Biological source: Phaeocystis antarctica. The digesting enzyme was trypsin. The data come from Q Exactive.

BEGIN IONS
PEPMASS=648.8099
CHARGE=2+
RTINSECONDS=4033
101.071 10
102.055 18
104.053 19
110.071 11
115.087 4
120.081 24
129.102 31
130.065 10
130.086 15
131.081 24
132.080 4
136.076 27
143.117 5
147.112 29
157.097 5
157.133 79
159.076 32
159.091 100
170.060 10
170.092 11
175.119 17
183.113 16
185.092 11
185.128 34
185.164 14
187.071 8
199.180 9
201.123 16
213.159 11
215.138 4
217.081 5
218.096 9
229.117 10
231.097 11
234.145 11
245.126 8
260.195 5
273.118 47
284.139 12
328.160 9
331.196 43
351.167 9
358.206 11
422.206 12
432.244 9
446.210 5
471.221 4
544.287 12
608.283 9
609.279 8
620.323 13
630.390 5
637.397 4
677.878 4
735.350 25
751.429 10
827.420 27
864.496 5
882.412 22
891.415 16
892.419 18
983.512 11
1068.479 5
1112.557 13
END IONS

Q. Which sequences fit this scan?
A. LDWFDTSTPSK (prob. 0.99)

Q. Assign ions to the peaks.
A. imm(F) at 120.08 | y1-H2O at 129.10 | y1-NH3 at 130.09 | y1 at 147.11 | imm(W) at 159.09 | a2 at 201.12 | b2 at 229.12 | y2 at 234.15 | y3 at 331.20 | y4 at 432.24 | y6 at 620.32 | y7 at 735.35 | y8 at 882.41

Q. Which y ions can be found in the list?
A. y1, y2, y3, y4, y6, y7 and y8.

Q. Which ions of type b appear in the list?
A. b2.

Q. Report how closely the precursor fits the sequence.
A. By calculation the m/z is 648.8090, which means an error of +1.4 ppm.